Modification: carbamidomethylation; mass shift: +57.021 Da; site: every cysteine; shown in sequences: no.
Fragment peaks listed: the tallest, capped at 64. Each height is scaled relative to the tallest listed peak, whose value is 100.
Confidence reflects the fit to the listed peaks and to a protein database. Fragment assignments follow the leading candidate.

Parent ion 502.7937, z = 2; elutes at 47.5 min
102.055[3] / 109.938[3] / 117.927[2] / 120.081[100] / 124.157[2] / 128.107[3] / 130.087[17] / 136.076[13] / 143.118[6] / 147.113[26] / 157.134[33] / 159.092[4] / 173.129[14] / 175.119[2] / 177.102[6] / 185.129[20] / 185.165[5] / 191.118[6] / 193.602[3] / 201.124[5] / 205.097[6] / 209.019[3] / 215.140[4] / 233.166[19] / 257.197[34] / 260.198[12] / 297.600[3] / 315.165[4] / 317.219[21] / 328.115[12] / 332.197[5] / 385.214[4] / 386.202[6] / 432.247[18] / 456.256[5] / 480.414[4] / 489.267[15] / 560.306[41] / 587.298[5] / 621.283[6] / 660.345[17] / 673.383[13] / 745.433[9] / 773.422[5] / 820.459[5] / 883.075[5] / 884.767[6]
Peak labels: 147.113 y(1)+, 260.198 y(2)+, 317.219 y(3)+, 432.247 y(4)+, 489.267 y(5)+, 560.306 y(6)+, 673.383 y(7)+, 820.459 y(8)+, 185.129 b(2)+, 332.197 b(3)+, 130.087 y(1)-NH3+, 157.134 a(2)+, 120.081 F immonium
Top hit: IAFIAGN[Deamidated]GLK, probability 99%
Modified residues: deamidation on N7 | Error: +2.6 ppm | Matched intensity: 59% | Bond coverage: 8 of 9 | Protein: Uncharacterized protein (TPE_1688, S5ZV88) | Position in protein: 421-430

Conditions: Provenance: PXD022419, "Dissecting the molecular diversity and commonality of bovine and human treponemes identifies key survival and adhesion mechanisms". Sample conditions: organism: Treponema pedis; material: cell pellet. Protease: trypsin. The instrument in this experiment was Q Exactive.